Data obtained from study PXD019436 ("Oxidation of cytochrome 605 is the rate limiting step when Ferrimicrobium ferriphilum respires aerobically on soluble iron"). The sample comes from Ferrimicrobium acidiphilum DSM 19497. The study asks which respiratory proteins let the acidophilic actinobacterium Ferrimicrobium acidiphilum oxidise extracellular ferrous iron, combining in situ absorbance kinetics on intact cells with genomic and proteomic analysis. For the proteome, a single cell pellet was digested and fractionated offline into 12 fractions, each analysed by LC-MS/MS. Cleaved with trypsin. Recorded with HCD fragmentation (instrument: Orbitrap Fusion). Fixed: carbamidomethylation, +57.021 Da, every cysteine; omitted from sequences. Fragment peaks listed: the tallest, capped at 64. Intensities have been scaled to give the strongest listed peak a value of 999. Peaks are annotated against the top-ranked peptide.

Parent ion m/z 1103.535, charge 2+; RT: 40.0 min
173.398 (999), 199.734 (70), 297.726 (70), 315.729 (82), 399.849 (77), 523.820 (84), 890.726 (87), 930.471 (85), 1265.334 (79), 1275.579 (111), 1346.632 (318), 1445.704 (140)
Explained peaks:
y9	930.471
y12 +ESE	1275.579
y13 +A	1346.632
y14 +V	1445.704
ID: VSAFNELVAESEAADQRGEAL
P(correct): 60%
Alternatives: something unlisted (prob. 40%)
Measured neutral mass: 2205.055 Da